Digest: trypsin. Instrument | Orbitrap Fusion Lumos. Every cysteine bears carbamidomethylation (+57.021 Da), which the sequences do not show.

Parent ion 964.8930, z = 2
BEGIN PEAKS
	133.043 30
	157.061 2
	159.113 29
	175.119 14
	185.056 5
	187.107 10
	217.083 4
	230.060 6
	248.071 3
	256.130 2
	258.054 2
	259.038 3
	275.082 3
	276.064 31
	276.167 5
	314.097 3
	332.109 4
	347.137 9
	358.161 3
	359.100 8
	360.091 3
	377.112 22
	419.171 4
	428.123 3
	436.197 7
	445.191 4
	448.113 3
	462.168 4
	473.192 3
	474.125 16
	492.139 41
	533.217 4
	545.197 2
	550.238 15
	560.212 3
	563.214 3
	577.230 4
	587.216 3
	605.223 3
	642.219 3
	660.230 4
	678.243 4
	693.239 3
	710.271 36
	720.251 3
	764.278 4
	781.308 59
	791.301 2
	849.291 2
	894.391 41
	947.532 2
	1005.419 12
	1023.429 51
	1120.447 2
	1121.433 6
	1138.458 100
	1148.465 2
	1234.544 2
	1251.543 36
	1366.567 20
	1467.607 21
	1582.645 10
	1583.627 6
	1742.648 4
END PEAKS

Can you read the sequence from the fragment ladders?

The precursor at m/z 964.8930, charge 2+, has a neutral mass of 1927.771 Da.

Starting from water plus a proton (19.018), the y series reads from the C-terminus:
y1 175.119: +156.101 = R
y2 276.167: +101.048 = T
y3 436.197: +160.030 = C(+57.02)
y4 550.238: +114.041 = N
y5 710.271: +160.033 = C(+57.02)
y6 781.308: +71.037 = A
y7 894.391: +113.083 = L/I
y8 1023.429: +129.038 = E
y9 1138.458: +115.029 = D
y10 1251.543: +113.085 = L/I
y11 1366.567: +115.024 = D
y12 1467.607: +101.040 = T
y13 1582.645: +115.038 = D
What remains between the final y ion and the whole peptide (MH+)? 346.13 = a gap of unknown composition

The b series goes from the N-terminus, and its starting value is a proton (1.007):
b2 187.107: +186.100 = a mass that would fit S + V
b3 347.137: +160.030 = C(+57.02)
b4 462.168: +115.031 = D
b5 563.214: +101.046 = T
b6 678.243: +115.029 = D
b? 1148.465: +470.222 = a gap of unknown composition

Putting the steps together: <gap 186.100>CDTDLDELACNCTR. This is not a full sequence. Mass does not tell L from I, so L stands for either.

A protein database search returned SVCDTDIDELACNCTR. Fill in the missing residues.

SV accounts for the 186.100 gap (calc. 186.100).
Its calculated mass is 1927.771 Da, and the precursor gives 1927.771.

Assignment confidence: confident, 99%
Explained peaks: y1 (175.119), y2 (276.167), y3 (436.197), y4 (550.238), y5 (710.271), y6 (781.308), y7 (894.391), y8 (1023.429), y9 (1138.458), y10 (1251.543), y11 (1366.567), y12 (1467.607), y13 (1582.645), b2 (187.107), b3 (347.137), b4 (462.168), b5 (563.214), b6 (678.243), b10 (1148.465), y3-NH3 (419.171), y4-NH3 (533.217), y5-NH3 (693.239), y6-NH3 (764.278), y8-H2O (1005.419), y9-H2O (1120.447), y9-NH3 (1121.433), b5-H2O (545.197), b6-H2O (660.230), a2 (159.113), DT internal (217.083), CD-CO internal (248.071), CN internal (275.082), CD internal (276.064), DTD-H2O internal (314.097), DTD internal (332.109), IDE internal (358.161), CDT-H2O internal (359.100), CDT internal (377.112), DTDI internal (445.191), CDTD internal (492.139), imm. C(cam) (133.043)